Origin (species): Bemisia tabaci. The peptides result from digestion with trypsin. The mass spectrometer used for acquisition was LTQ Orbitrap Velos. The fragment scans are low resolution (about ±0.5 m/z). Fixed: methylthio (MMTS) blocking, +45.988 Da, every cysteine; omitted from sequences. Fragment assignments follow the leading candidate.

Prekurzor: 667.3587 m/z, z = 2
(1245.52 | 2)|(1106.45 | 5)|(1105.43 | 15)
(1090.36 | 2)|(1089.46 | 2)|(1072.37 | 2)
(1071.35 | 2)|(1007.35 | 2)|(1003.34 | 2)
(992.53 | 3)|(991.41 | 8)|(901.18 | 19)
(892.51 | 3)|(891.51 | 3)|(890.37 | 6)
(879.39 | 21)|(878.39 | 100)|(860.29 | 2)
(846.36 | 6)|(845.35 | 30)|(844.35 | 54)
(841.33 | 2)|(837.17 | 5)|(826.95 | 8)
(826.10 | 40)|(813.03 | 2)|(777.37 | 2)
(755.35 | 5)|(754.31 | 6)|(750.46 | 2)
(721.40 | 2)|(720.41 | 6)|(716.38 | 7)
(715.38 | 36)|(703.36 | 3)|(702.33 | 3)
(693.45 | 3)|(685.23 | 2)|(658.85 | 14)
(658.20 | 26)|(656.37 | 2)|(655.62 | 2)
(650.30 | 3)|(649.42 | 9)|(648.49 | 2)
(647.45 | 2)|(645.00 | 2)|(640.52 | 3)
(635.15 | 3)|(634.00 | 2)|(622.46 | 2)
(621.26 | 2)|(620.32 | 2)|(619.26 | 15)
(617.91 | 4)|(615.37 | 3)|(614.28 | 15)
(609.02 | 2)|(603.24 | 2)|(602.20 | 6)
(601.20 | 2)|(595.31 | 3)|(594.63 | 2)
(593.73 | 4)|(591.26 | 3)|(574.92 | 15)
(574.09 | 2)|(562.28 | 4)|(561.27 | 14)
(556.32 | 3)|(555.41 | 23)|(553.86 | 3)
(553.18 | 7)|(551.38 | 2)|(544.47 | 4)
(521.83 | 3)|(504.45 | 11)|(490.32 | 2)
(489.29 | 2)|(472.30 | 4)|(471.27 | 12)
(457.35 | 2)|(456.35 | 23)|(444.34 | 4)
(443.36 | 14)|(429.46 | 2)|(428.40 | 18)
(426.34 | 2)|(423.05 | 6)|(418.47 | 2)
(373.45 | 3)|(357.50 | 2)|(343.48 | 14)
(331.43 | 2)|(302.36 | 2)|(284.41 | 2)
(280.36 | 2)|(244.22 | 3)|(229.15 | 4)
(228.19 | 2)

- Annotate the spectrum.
  229.15 = b2 | 244.22 = y2 | 456.35 = b4 | 457.35 = b4 13C | 591.26 = a5 | 602.20 = b5-NH3 | 603.24 = b5-NH3 13C | 614.28 = y6 | 615.37 = y6 13C | 619.26 = b5 | 620.32 = b5 13C | 658.20 = precursor-H2O²⁺ | 702.33 = b6-H2O | 703.36 = b6-NH3 | 715.38 = y7 | 716.38 = y7 13C | 720.41 = b6 | 721.40 = b6 13C | 878.39 = y8 | 879.39 = y8 13C | 991.41 = y9 | 992.53 = y9 13C | 1003.34 = b9 | 1090.36 = b10 | 1105.43 = y10 | 1106.45 = y10 13C

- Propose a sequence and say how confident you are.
  VENIYTPVSSPK
Confidence: probable

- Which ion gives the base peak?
  The signal at m/z 878.39 corresponds to y8, namely the last 8 residues (YTPVSSPK), charge 1+.